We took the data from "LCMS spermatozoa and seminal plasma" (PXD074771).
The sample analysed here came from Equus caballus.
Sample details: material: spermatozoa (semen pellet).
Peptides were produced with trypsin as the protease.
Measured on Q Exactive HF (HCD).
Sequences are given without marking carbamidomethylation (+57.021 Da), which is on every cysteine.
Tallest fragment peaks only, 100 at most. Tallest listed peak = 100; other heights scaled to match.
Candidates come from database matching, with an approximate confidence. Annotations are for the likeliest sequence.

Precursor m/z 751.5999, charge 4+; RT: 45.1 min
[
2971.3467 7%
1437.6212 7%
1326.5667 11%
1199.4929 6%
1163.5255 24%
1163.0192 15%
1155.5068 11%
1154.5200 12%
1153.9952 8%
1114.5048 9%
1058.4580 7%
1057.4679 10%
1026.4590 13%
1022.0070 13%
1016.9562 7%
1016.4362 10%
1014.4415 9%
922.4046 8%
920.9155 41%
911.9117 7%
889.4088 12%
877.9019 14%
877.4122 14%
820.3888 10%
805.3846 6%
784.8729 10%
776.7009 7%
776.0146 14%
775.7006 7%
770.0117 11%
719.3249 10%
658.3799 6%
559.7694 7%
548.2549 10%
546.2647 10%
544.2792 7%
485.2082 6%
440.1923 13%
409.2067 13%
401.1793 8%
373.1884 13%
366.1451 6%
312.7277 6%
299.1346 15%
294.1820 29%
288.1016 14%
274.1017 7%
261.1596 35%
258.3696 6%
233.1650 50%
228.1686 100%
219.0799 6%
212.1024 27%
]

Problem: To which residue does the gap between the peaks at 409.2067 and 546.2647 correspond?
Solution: Observed 137.0580, residue mass 137.0589, matched to histidine (H).

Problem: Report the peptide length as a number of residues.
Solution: It contains 25 residues.

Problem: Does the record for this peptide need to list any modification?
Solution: No modification to report.

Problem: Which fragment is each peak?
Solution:
a2 233.1650
y15 2+ 920.9155
b2 261.1596
y2 294.1820
PN internal 212.1024
y19 2+ isotope 1163.5255
PNS internal 299.1346
y19 2+ 1163.0192
y14 2+ 877.4122
y8 1026.4590
y3 409.2067
y19-NH3 2+ 1154.5200
y7 889.4088
y10 1326.5667
y11-NH3 2+ 719.3249
b5-H2O 548.2549
y4 546.2647
y17 2+ 1057.4679
y18 2+ 1114.5048
y19-H2O 2+ 1153.9952
SDA internal 274.1017
y11-NH3 1437.6212
y15-H2O 2+ 911.9117
MS internal 219.0799
FMS internal 366.1451

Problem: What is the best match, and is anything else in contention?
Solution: LFMSSIPNSWSDAIQNWHDEVHDFK [99%]

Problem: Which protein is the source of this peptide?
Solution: Cysteine-rich secretory protein 3 (CRISP3, O19010), residues 100 to 124 (shared; other genes: 1).

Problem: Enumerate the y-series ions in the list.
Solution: y2, y3, y4, y7, y8, y10, y14, y15, y17, y18 and y19.

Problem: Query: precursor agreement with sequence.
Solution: The deviation from the calculated m/z of 751.5987 is +1.6 ppm.